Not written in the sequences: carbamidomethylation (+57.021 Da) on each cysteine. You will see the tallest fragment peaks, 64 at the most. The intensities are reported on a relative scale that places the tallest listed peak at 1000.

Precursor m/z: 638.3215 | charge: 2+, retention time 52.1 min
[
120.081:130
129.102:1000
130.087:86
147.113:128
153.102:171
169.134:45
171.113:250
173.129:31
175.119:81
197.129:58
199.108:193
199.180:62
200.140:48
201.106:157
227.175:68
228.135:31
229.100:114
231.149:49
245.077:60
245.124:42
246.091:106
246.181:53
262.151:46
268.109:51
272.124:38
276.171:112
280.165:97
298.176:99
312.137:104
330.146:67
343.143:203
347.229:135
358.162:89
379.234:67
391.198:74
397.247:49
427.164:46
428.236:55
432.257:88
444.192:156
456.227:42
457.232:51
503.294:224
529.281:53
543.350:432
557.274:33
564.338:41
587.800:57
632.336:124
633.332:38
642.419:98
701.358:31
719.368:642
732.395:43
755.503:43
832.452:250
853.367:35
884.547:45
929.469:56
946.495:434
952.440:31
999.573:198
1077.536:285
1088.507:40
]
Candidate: TPMNISEAGISR - 0.99
Mass error: -0.3 ppm; Precursor neutral mass: 1274.628 Da; Specificity: one end was not made by the enzyme
Annotation: 719.368 = y7+; 946.495 = y9+; 1077.536 = y10+; 171.113 = a2+; 832.452 = y8+; 503.294 = y5+; 343.143 = PMN internal; 199.108 = b2+; 201.106 = PM-CO internal; 444.192 = b4+; 632.336 = y6+; 229.100 = PM internal; 246.091 = MN internal; 312.137 = b3-H2O+; 432.257 = y4+; 175.119 = y1+; 330.146 = b3+; 587.800 = y11++; 929.469 = y9-NH3+; 529.281 = a5+; 200.140 = NI-CO internal; 427.164 = b4-NH3+; 262.151 = y2+; 456.227 = PMNI internal; 245.124 = y2-NH3+; 557.274 = b5+; 228.135 = NI internal; 701.358 = y7-H2O+

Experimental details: Cell pellets lysed by bead beating in TEAB/NaDOC/B-PER, TCA precipitation, reduction, alkylation, trypsin digestion, HLB SPE; nanoLC C18 (EASY-nLC 1200) with Q Exactive Plus Orbitrap, DDA top 10, label-free quantification. The sample: organism: Clostridium kluyveri-dominated enrichment culture; material: cell pellet; medium: mineral medium. Proteins were digested with trypsin. Spectra were acquired by HCD fragmentation.